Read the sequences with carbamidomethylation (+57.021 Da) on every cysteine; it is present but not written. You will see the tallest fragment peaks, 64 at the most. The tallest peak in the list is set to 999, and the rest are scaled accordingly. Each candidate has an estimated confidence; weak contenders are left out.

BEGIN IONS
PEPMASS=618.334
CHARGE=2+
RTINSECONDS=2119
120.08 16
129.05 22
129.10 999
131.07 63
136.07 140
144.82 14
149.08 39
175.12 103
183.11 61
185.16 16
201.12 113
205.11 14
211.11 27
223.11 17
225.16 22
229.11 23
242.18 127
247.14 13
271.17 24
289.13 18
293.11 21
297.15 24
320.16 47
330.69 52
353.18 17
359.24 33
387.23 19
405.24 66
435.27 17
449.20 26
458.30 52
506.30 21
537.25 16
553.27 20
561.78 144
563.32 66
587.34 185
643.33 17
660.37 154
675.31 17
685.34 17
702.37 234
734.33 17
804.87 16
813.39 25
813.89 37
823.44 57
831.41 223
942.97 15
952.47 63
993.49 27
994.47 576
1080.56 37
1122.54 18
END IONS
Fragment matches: {"y1": 175.12, "y8": 994.47, "b2": 242.18, "b5": 563.32, "b6": 660.37, "b6(2+)": 330.69, "b7": 823.44, "b2-NH3": 225.16, "b6-NH3": 643.33, "imm F": 120.08, "imm Y": 136.07}
Potential peptides:
1. KLSFSPYTHR	0.90
Modifications: none; Molecular formula: C57H86N16O15; Bonds covered: 5 of 9; Precursor neutral mass: 1234.653 Da

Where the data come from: Organism(s): Arabidopsis thaliana. Digestion: trypsin. Spectra were recorded on Orbitrap Exploris 480 using HCD fragmentation.